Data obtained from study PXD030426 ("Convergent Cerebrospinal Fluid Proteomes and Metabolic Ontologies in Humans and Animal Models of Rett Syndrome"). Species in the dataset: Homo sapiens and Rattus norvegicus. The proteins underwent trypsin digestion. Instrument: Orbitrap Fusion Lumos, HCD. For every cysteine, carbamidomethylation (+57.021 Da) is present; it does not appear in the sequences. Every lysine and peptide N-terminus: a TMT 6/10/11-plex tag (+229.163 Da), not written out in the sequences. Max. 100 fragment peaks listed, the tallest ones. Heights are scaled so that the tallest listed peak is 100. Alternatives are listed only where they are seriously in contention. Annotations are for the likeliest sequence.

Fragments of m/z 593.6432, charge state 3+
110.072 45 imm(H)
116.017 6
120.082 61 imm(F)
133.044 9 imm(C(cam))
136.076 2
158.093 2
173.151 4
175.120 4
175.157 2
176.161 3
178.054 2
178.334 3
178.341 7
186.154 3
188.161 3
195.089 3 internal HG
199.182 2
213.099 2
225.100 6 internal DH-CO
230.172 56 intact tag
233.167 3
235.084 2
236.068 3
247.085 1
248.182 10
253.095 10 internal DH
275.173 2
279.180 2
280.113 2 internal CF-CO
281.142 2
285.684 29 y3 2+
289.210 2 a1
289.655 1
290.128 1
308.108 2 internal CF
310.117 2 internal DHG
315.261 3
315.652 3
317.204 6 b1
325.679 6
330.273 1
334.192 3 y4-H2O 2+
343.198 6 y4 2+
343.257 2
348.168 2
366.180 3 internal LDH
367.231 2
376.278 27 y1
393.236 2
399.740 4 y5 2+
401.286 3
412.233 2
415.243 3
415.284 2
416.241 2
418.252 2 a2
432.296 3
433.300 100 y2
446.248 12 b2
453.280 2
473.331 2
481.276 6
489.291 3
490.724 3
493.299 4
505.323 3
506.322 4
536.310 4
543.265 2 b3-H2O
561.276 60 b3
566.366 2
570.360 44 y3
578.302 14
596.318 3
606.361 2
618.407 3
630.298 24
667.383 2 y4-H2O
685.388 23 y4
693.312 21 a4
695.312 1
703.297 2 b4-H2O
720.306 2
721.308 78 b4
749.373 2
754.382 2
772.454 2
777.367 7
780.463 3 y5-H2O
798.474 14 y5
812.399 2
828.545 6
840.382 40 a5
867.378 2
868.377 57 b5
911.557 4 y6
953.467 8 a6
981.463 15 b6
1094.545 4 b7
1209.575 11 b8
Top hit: SEDCFILDHGK [0.99]
Modifications: only the fixed ones | Molecular formula: C72[13C]8H125N17[15N]2O24S | Monoisotopic mass: 1777.9075 Da | Mass error: +0.2 ppm | Residues whose order the peaks leave open: none